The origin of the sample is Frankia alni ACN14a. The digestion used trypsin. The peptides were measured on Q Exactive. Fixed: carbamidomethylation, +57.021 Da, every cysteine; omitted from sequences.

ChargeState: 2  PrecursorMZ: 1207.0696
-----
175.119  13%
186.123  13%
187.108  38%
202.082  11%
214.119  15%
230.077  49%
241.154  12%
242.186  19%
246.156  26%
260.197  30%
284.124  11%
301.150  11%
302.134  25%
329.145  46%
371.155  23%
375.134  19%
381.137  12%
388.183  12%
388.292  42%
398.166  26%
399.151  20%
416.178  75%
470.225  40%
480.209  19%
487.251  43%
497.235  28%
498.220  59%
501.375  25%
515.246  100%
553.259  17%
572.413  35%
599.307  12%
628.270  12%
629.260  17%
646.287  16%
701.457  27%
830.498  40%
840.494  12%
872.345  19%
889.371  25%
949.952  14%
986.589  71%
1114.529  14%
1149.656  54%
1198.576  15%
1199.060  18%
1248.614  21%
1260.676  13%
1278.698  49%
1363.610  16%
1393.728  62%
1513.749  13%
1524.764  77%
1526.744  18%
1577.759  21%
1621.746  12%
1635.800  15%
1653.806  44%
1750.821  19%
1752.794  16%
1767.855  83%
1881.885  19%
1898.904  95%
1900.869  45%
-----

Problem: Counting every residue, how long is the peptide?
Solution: A total of 21 residues.

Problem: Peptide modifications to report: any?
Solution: Negative.

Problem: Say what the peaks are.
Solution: 260.197 y2 +IK, 388.292 y3 +K, 501.375 y4 +L, 572.413 y5 +A, 701.457 y6 +E, 830.498 y7 +E, 986.589 y9 +GV, 1149.656 y10 +Y, 1278.698 y11 +E, 1393.728 y12 +D, 1524.764 y13 +M, 1653.806 y14 +E, 1767.855 y15 +N, 1898.904 y16 +M, 949.952 y16 2+, 187.108 b2 +SV, 302.134 b3 +D, 416.178 b4 +N, 515.246 b5 +V, 646.287 b6 +M, 889.371 b8 +NE, 242.186 y2-H2O, 1260.676 y11-H2O, 1635.800 y14-H2O, 1750.821 y15-NH3, 284.124 b3-H2O, 398.166 b4-H2O, 399.151 b4-NH3, 497.235 b5-H2O, 498.220 b5-NH3, 629.260 b6-NH3, 872.345 b8-NH3, 388.183 a4, 487.251 a5, 186.123 NV-CO internal, 202.082 DN-CO internal, 214.119 NV internal, 230.077 DN internal, 329.145 VDN internal, 375.134 MNE internal

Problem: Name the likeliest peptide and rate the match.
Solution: SVDNVMNEMDEYGVEEALKIK - 99%

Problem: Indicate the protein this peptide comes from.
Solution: Electron transfer flavoprotein subunit beta (fixA, Q0RDG6), residues 30 to 50.

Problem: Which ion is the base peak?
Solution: That's b5 at m/z 515.246, in other words the first 5 residues (SVDNV), charge 1+.

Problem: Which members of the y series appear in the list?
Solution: y2, y3, y4, y5, y6, y7, y9, y10, y11, y12, y13, y14, y15 and y16.

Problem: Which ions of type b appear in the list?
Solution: b2, b3, b4, b5, b6 and b8.